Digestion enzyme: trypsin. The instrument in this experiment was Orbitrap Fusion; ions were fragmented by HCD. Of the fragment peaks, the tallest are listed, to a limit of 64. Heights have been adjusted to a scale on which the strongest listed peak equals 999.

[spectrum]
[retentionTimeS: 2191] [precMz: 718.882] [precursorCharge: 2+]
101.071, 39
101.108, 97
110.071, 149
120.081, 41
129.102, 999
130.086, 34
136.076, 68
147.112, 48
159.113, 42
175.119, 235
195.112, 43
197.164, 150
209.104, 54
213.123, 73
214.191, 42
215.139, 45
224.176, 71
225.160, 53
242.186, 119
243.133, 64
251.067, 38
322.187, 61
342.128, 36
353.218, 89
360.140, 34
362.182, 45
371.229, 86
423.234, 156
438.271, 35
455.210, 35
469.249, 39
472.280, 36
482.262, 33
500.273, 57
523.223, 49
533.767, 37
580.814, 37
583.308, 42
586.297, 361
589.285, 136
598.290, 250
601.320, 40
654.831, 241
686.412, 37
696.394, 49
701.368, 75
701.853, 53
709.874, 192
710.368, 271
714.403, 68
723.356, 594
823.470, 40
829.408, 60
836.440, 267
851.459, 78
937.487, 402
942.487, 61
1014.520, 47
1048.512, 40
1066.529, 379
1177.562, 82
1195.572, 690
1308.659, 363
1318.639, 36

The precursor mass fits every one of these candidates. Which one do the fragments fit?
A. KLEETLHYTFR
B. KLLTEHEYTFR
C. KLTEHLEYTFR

A; KLEETLHYTFR. Looking at matched b and y ions, we get 22 for A, 11 for B and 12 for C.

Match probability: 99%
Marked peaks: 1195.57 = y9 | 723.36 = y5 | 937.49 = y7 | 1066.53 = y8 | 1308.66 = y10 | 586.30 = y4 | 710.37 = precursor-NH3²⁺ | 836.44 = y6 | 598.29 = y9²⁺ | 654.83 = y10²⁺ | 175.12 = y1 | 709.87 = precursor-H2O²⁺ | 423.23 = y3 | 110.07 = immonium H | 589.29 = y9-H2O²⁺ | 242.19 = b2 | 101.11 = a1 | 353.22 = b3-H2O | 371.23 = b3 | 1177.56 = y9-H2O | 851.46 = b7 | 224.18 = b2-H2O | 136.08 = immonium Y | 714.40 = b6 | 243.13 = internal LE | 322.19 = y2 | 500.27 = b4 | 225.16 = b2-NH3 | 696.39 = b6-H2O | 1014.52 = b8 | 215.14 = internal TL | 362.18 = y5²⁺ | 583.31 = b5-H2O | 214.19 = a2 | 120.08 = immonium F | 823.47 = a7 | 601.32 = b5 | 1048.51 = y8-H2O | 469.25 = y7²⁺ | 533.77 = y8²⁺ | 686.41 = a6 | 342.13 = internal EET-H2O | 360.14 = internal EET | 482.26 = b4-H2O